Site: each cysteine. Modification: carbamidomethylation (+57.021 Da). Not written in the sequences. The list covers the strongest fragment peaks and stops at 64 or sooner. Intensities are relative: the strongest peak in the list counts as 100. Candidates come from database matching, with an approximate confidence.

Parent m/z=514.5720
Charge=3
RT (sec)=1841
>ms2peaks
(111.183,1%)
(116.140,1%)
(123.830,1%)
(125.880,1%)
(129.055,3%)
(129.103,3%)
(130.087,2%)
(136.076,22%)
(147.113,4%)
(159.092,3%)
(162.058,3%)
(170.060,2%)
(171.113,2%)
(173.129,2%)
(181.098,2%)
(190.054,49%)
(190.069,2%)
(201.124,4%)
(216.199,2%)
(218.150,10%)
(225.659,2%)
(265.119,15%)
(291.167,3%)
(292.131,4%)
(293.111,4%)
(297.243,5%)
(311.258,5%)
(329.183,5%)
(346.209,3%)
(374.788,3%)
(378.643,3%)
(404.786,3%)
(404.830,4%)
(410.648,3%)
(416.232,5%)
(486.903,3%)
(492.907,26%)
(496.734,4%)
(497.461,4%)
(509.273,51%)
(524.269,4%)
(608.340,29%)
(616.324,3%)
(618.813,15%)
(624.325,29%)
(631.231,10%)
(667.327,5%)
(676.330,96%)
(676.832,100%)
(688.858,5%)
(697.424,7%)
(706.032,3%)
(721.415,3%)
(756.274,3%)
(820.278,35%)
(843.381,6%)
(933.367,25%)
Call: [Carbamyl]-M[Oxidation]DDREDLVYQAK
Confidence in the match: firm
Close rivals: none found
Mods: carbamylation on the N-terminus and oxidation on M1
Matched intensity: 53%
Source protein: 14-3-3 protein epsilon (YWHAE, P62258)
Location: 1-12
Observed mass: 1540.694 Da
Residues whose order the peaks leave open: D3-L7
Interpreted peaks:
mz,ion
147.113,y1
218.150,y2
346.209,y3
509.273,y4
608.340,y5
618.813,y10++
676.330,y11++
129.103,y1-H2O
130.087,y1-NH3
201.124,y2-NH3
329.183,y3-NH3
667.327,y11-H2O++
136.076,Imm-Y
676.832,y11++ iso1

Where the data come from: The biological source of the sample is Homo sapiens. Protein digestion was performed with trypsin. Fragment ions were generated by HCD.